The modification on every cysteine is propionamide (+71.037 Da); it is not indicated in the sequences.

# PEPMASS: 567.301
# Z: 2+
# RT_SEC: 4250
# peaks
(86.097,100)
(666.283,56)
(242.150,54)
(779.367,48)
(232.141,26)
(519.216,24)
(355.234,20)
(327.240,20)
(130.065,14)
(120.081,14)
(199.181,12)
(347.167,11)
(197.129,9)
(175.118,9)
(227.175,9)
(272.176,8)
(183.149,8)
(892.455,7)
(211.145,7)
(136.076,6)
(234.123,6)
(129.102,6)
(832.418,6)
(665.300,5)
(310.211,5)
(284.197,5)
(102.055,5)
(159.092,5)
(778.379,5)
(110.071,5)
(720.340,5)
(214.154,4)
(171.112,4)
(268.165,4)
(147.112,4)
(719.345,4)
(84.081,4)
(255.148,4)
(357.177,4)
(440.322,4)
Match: AGLILFGN[Deamidated]DGR 98%
Formula: C50H80N14O16 | Calculated mass: 1132.5877 Da | Backbone bonds with an ion: 7 of 10 | Species: Bos taurus | Residues whose order the peaks leave open: A1-L3, G7-N8
Explained peaks:
86.097 → imm(L/I)
120.081 → imm(F)
171.112 → internal GL
175.118 → y(1)
199.181 → internal LI-CO
214.154 → a(3)
227.175 → internal LI
232.141 → y(2)
242.150 → b(3)
284.197 → internal GLI
327.240 → a(4)
347.167 → y(3)
355.234 → b(4)
519.216 → y(5)
666.283 → y(6)
779.367 → y(7)
892.455 → y(8)

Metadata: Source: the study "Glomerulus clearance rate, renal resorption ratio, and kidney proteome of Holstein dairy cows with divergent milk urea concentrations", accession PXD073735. The analysed material came from Bos taurus. The sample: strain: German Holstein; material: kidney cortex and medulla; medium: total mixed ration, 15% crude protein. Digested with trypsin. The measurements were made on Q Exactive HF.